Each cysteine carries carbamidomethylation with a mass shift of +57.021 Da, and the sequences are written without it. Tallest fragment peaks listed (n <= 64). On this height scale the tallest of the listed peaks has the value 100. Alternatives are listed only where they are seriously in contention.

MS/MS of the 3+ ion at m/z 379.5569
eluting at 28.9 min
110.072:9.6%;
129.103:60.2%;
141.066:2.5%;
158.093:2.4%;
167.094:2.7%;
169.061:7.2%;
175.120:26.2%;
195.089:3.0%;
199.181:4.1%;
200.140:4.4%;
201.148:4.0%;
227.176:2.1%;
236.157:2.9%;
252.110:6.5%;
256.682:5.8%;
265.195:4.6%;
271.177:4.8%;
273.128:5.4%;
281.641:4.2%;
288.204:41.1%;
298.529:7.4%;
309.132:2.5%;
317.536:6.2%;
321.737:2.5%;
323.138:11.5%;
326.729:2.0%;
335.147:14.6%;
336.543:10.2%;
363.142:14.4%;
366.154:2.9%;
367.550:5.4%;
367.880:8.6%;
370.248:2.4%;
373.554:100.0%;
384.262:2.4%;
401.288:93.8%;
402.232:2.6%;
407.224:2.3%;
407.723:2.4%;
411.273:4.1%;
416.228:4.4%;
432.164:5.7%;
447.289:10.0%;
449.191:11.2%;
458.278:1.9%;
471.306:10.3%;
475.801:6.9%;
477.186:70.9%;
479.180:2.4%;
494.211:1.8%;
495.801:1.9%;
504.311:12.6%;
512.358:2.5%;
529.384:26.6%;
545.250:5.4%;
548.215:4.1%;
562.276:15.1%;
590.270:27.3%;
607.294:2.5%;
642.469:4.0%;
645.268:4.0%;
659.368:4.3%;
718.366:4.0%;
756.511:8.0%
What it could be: {"EGGHNIKIIR": "very strong"}
PTMs: none; Elemental formula: C49H85N17O14; Monoisotopic mass: 1135.6462 Da; Cleavages seen: 9 of 9; Protein: Serine protease inhibitor Kazal-type 2 (SPINK2, P20155); Residues: 71-80; Stretches of unproven order: none
Peak assignments:
* 175.120 = y1 +R
* 288.204 = y2 +I
* 401.288 = y3 +I
* 201.148 = y3(2+)
* 529.384 = y4 +K
* 265.195 = y4(2+)
* 642.469 = y5 +I
* 321.737 = y5(2+)
* 756.511 = y6 +N
* 447.289 = y7(2+) +H
* 298.529 = y7(3+)
* 475.801 = y8(2+) +G
* 317.536 = y8(3+)
* 504.311 = y9(2+) +G
* 336.543 = y9(3+)
* 158.093 = y1-NH3
* 271.177 = y2-NH3
* 384.262 = y3-NH3
* 512.358 = y4-NH3
* 256.682 = y4-NH3(2+)
* 370.248 = y6-NH3(2+)
* 495.801 = y9-NH3(2+)
* 169.061 = b2-H2O
* 363.142 = b4-H2O
* 477.186 = b5-H2O
* 590.270 = b6-H2O
* 718.366 = b7-H2O
* 416.228 = b8-H2O(2+)
* 373.554 = p-H2O(3+)
* 167.094 = internal-GH-CO
* 195.089 = internal-GH
* 199.181 = internal-II-CO
* 227.176 = internal-II
* 252.110 = internal-HN
* 309.132 = internal-GHN
* 366.154 = internal-GGHN
* 110.072 = H immonium

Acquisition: Taxon: Homo sapiens. The sample was digested using trypsin. Ion dissociation was performed by HCD.